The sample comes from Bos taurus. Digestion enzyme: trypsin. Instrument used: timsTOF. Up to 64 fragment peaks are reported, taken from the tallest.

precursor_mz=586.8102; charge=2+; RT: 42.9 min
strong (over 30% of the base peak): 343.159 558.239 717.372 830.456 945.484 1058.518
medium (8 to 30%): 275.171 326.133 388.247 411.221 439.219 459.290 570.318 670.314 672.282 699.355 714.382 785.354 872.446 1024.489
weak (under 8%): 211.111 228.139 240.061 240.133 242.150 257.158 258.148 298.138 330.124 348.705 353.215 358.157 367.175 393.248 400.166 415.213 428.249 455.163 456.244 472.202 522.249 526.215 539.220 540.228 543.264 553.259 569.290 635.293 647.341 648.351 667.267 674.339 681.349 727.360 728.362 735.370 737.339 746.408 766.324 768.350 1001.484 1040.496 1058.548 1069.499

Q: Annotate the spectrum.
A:
275.171 → y2 +QK
388.247 → y3 +L
459.290 → y4 +A
717.372 → y6 +EE
830.456 → y7 +L
945.484 → y8 +D
343.159 → b3 +LND
456.244 → b4 +L
785.354 → b7 +EEA
257.158 → y2-H2O
258.148 → y2-NH3
570.318 → y5-H2O
699.355 → y6-H2O
211.111 → b2-NH3
326.133 → b3-NH3
439.219 → b4-NH3
768.350 → b7-NH3
428.249 → a4
242.150 → int LQ
358.157 → int DLE
472.202 → int NDLE

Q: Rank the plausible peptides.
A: LNDLEEALQK
P(correct): 0.99
Other candidates: none found

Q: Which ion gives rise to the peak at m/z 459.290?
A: The peak at m/z 459.290 is the ion y4, which here means the last 4 residues (ALQK), charge 1+.